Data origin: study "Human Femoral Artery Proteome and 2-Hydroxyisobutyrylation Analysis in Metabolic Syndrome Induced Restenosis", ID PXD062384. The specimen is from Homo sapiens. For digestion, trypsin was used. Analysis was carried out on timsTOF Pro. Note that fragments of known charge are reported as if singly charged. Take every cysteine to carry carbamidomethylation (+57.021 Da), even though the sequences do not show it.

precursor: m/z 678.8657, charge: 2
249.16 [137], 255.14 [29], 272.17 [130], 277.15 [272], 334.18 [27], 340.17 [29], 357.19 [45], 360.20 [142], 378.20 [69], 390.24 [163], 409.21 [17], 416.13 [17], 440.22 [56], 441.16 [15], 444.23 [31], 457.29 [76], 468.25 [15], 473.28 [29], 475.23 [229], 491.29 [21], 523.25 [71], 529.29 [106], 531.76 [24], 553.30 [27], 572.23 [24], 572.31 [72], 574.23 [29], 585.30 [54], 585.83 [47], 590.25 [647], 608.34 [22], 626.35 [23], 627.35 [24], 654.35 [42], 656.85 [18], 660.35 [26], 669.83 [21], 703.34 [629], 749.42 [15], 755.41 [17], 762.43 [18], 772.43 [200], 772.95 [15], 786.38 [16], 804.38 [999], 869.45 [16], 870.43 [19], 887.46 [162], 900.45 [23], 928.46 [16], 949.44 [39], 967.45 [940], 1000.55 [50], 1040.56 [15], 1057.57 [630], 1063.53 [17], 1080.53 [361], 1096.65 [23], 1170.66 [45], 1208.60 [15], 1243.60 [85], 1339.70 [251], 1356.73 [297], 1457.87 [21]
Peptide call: AERLDVLEQQR [90%]
PTMs: none
Elemental formula: C56H97N19O20
Theoretical neutral mass: 1355.7157 Da
Precursor error: +0.8 ppm
Share of listed intensity explained: 12%
Bond coverage: 3 of 10
Protein: Rab effector Noc2 (RPH3AL, Q9UNE2)
Species: Homo sapiens
Residues the ladder does not order: A1-R3, V6-R11
Fragment annotation:
357.19: b3
378.20: y6-NH3++
444.23: y7++
585.30: b5
755.41: y6-NH3
772.43: y6
869.45: y7-H2O
870.43: y7-NH3
887.46: y7
1000.55: y8
1356.73: parent